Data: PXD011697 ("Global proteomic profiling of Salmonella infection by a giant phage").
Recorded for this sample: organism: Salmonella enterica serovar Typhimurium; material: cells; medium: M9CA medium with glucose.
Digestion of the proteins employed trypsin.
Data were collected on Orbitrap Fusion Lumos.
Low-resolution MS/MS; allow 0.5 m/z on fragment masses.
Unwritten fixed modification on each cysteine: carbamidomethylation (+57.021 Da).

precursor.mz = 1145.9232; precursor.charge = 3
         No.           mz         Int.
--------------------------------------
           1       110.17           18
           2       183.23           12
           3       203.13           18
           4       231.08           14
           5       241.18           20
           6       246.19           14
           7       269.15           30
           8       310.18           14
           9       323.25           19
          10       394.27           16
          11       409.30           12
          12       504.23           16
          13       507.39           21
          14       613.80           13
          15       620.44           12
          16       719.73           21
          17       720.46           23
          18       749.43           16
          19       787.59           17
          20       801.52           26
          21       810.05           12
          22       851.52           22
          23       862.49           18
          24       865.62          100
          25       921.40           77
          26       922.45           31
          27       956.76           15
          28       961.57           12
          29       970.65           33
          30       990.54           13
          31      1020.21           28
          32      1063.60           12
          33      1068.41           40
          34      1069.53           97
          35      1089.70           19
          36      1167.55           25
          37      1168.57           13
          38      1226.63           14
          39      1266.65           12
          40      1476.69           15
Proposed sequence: TEPPQALLELVQHPDYQPIVVFPASYAGEAR (90%)
Precursor mass error: -1.0 ppm | Backbone bonds with an ion: 9 of 30 | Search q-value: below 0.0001 | Observed mass: 3434.748 Da | Residues whose order the peaks leave open: T1-E2, P3-V11, Q12-H13, P14-Q17, P18-I19, P23-E29, A30-R31
Assignments: y29^3 (1069.53), y9 (921.40), y10 (1068.41), y9+i (922.45), b18-18^2 (1020.21), y11 (1167.55), imm(H) (110.17), a2 (203.13), y20^3 (749.43), y14 (1476.69), b3-18 (310.18), b2 (231.08), y2 (246.19), y11+i (1168.57), y18^2 (990.54), b9-18 (961.57), y12 (1266.65)